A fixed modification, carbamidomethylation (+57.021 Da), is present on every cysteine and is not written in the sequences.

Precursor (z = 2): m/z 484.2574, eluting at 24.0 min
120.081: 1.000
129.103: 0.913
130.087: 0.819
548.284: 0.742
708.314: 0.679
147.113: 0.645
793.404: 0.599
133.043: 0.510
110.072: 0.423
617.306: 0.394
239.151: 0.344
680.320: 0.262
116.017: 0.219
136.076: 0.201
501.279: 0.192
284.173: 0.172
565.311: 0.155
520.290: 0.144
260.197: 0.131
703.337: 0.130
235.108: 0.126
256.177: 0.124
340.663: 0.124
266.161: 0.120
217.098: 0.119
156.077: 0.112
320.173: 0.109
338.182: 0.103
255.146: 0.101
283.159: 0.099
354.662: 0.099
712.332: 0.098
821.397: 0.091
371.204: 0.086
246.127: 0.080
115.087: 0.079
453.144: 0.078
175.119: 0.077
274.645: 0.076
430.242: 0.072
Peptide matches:
1. VRYECIK 90%
Molecular formula: C42H70N12O12S | Error: +4.7 ppm | Bonds covered: 4 of 6 | Species: Equus caballus
Explained peaks:
129.103,y1-H2O
130.087,y1-NH3
548.284,b4
708.314,b5
147.113,y1
793.404,a6
133.043,imm(C(cam))
239.151,b2-NH3
680.320,a5
136.076,imm(Y)
520.290,a4
260.197,y2
256.177,b2
354.662,b5++
712.332,y5
821.397,b6
453.144,internal-YEC
274.645,b4++

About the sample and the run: Species sampled: Equus caballus. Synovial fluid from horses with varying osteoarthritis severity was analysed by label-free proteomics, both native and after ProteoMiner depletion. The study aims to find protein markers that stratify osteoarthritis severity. Digestion protease: trypsin. Acquisition instrument: Q Exactive.